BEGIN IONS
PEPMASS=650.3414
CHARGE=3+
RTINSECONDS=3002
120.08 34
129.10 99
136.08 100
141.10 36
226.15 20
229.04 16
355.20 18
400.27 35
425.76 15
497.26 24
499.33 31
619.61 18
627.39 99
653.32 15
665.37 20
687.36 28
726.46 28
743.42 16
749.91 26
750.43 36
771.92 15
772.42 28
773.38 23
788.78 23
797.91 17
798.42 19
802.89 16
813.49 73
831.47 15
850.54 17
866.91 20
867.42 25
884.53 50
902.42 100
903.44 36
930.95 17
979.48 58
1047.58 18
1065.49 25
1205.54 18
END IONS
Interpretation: KPEPSFSEYASVQVPRK (confidence 99%)
Formula: C88H137N23O27; Calculated monoisotopic mass: 1948.0054 Da; Error: -1.6 ppm; Share of listed intensity explained: 61%; Stretches of unproven order: K1-P2, P4-S7, P15-K17
Fragment assignments: y3 +PRK (400.27), y4 +V (499.33), y5 +Q (627.39), y6 +V (726.46), y7 +S (813.49), y8 +A (884.53), y9 +Y (1047.58), y14^2 (797.91), b2 +KP (226.15), b3 +E (355.20), b7 (773.38), b8 +E (902.42), b9 +Y (1065.49), y1-H2O (129.10), b11-H2O (1205.54), imm F (120.08), imm Y (136.08), y14^2 iso1 (798.42)

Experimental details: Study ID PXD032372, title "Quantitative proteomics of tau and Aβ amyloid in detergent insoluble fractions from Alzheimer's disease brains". The sample originates from Homo sapiens. Conditions of this sample: material: frontal cortex; clinical group: Alzheimer's disease. The digestion used Lys-N. Which instrument and fragmentation? Orbitrap Eclipse and HCD.